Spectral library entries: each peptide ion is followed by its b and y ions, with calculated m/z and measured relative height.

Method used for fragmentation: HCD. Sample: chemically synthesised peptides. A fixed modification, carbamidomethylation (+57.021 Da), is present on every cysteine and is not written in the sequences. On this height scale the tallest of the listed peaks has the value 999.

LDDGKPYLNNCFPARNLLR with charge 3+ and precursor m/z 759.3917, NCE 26
175.119(41) "y1"
229.118(27) "b2"
344.145(27) "b3"
401.167(41) "b4"
529.262(96) "b5"
687.857(27) "y11^2"
744.399(27) "y12^2"
825.930(14) "y13^2"
874.457(999) "y14^2"
967.015(14) "y16^2"
1024.528(27) "y17^2"

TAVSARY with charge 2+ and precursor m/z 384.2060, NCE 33
173.092(509) "b2"
182.081(30) "y1"
272.160(10) "b3"
338.182(30) "y2"
409.219(100) "y3"
496.251(939) "y4"
595.320(999) "y5"
666.357(240) "y6"

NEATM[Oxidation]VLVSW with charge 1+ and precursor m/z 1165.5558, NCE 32
205.097(67) "y1"
244.093(733) "b2"
292.129(166) "y2"
315.130(788) "b3"
391.198(166) "y3"
416.178(677) "b4"
504.282(200) "y4"
563.213(733) "b5"
662.281(999) "b6"
775.365(511) "b7"

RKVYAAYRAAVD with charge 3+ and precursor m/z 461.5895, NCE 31
134.045(300) "y1"
233.113(70) "y2"
274.171(40) "b4^2"
285.203(30) "b2"
309.690(40) "b5^2"
345.208(10) "b6^2"
384.272(50) "b3"
504.791(80) "b8^2"
531.289(50) "y5"
540.309(130) "b9^2"
547.335(40) "b4"
575.828(999) "b10^2"
618.372(40) "b5"
625.362(350) "b11^2"
689.409(20) "b6"
694.352(170) "y6"
765.389(190) "y7"
836.426(90) "y8"
999.489(10) "y9"

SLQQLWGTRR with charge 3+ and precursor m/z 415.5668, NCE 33
175.119(200) "y1"
201.123(110) "b2"
245.148(70) "y4^2"
329.182(10) "b3"
338.188(150) "y5^2"
394.730(160) "y6^2"
458.759(340) "y7^2"
489.289(60) "y4"
522.789(999) "y8^2"
579.331(80) "y9^2"
675.369(50) "y5"
788.453(30) "y6"

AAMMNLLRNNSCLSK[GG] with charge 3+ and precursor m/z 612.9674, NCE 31
143.081(420) "b2"
261.156(799) "y1"
274.122(310) "b3"
348.188(999) "y2"
405.162(20) "b4"
461.272(200) "y3"
546.764(100) "y8^2"
565.284(50) "b10^2"
603.306(170) "y9^2"
621.302(120) "y4"
632.289(40) "b6"
659.848(380) "y10^2"
716.870(490) "y11^2"
745.357(100) "b13^2"
782.390(569) "y12^2"
822.377(40) "y6"
847.910(330) "y13^2"
883.429(120) "y14^2"
936.420(50) "y7"
1092.521(90) "y8"
1205.606(50) "y9"
1216.593(120) "b11"
1318.690(30) "y10"

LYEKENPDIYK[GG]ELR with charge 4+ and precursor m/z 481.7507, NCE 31
175.119(350) "y1"
277.155(240) "b2"
288.203(440) "y2"
330.195(140) "y4^2"
383.208(210) "y8^3"
406.197(80) "b3"
411.727(370) "y5^2"
417.246(999) "y3"
468.269(170) "y6^2"
495.232(150) "b8^2"
551.774(40) "b9^2"
574.309(400) "y8^2"
604.304(220) "y13^3"
659.383(819) "y4"
663.335(80) "b5"
759.899(140) "y11^2"
777.378(150) "b6"
822.447(859) "y5"
824.420(110) "y12^2"
935.531(200) "y6"
989.457(310) "b8"
1050.558(80) "y7"
1102.542(60) "b9"
1147.611(80) "y8"

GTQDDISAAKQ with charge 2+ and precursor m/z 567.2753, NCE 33
147.076(509) "y1"
159.076(270) "b2"
275.171(779) "y2"
287.135(60) "b3"
346.208(370) "y3"
417.246(310) "y4"
488.241(60) "y9^2"
504.278(999) "y5"
517.189(70) "b5"
617.362(240) "y6"
630.273(60) "b6"
732.389(250) "y7"
847.416(599) "y8"
975.474(220) "y9"

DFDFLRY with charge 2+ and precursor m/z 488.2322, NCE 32
182.081(39) "y1"
263.103(195) "b2"
338.182(104) "y2"
378.130(78) "b3"
451.266(156) "y3"
598.335(493) "y4"
713.362(999) "y5"

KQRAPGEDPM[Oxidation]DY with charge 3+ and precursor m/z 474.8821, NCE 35
182.081(430) "y1"
297.108(230) "y2"
319.690(10) "b6^2"
384.212(90) "b7^2"
413.262(20) "b3"
441.725(999) "b8^2"
444.144(10) "y3"
484.299(40) "b4"
490.251(410) "b9^2"
541.196(30) "y4"
563.769(140) "b10^2"
621.283(160) "b11^2"
767.416(50) "b7"
882.443(210) "b8"

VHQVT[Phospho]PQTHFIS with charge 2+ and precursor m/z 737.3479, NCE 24
237.135(559) "b2"
365.193(250) "b3"
464.262(150) "b4"
503.261(110) "y4"
554.750(150) "b9^2"
604.309(60) "y5"
619.284(60) "y10^2"
628.285(669) "b10^2"
684.827(999) "b11^2"
687.814(470) "y11^2"
829.420(240) "y7"
1010.434(150) "y8"
1109.503(170) "y9"

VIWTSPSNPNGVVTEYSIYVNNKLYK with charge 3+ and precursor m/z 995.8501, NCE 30
147.113(203) "y1"
213.160(507) "b2"
310.176(232) "y2"
399.239(261) "b3"
423.260(174) "y3"
500.287(319) "b4"
587.319(58) "b5"
665.398(145) "y5"
779.441(478) "y6"
867.459(58) "y14^2"
878.509(348) "y7"
945.504(145) "y16^2"
1041.573(767) "y8"
1051.052(999) "y18^2"
1108.073(203) "y19^2"
1154.657(290) "y9"
1200.116(941) "y21^2"
1241.689(420) "y10"
1243.632(405) "y22^2"
1294.156(203) "y23^2"
1404.752(290) "y11"
1533.795(72) "y12"
1634.842(261) "y13"
1733.911(261) "y14"

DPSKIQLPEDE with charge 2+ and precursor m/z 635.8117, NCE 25
148.060(80) "y1"
213.087(40) "b2"
263.087(240) "y2"
300.119(30) "b3"
391.724(10) "b7^2"
392.130(30) "y3"
428.214(70) "b4"
440.250(40) "b8^2"
489.183(999) "y4"
504.772(50) "b9^2"
541.298(80) "b5"
562.285(90) "b10^2"
578.298(40) "y10^2"
602.267(170) "y5"
669.357(160) "b6"
730.325(10) "y6"
782.441(599) "b7"
843.409(10) "y7"
879.493(20) "b8"
971.504(20) "y8"
1008.536(100) "b9"
1058.536(30) "y9"
1123.563(30) "b10"